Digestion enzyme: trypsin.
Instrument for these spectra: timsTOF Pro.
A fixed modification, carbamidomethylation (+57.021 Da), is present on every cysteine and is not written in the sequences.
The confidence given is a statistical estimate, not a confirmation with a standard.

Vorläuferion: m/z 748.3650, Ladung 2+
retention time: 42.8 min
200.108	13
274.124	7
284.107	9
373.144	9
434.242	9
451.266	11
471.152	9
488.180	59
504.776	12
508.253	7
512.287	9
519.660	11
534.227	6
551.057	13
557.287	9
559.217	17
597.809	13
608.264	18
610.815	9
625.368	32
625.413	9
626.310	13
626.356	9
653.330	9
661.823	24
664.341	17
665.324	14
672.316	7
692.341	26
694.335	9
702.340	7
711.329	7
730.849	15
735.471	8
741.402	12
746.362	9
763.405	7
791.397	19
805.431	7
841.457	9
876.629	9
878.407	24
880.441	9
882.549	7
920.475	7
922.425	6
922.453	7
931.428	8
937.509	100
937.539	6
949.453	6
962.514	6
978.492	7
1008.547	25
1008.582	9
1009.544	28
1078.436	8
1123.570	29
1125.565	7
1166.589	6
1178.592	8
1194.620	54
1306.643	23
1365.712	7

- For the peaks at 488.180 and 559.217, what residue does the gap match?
  Gap of 71.037 observed, consistent with residue mass 71.037 for alanine (A).

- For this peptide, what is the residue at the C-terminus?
  Lysine, written K.

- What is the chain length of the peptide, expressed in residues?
  A total of 13 residues.

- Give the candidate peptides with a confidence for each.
  [+42.0106]-MQADAPSQLEHVK [high]

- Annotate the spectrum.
  274.12  a2
284.11  b2-H2O
471.15  b4-NH3
488.18  b4
504.78  y9 2+
508.25  int(QLEH)
512.29  y4
559.22  b5
597.81  y11 2+
625.37  y5
653.33  y12-NH3 2+
692.34  int(PSQLEH)
920.48  y8-NH3
937.51  y8
1008.55  y9
1009.54  y9 isotope
1123.57  y10
1194.62  y11

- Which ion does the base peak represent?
  The identity of the m/z 937.509 peak is y8: the last 8 residues (PSQLEHVK), charge 1+.

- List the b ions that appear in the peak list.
  b4 and b5.

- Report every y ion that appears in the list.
  y4, y5, y8, y9, y10 and y11.

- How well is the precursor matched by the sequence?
  The calculated m/z is 748.3641, so the error is +1.2 ppm.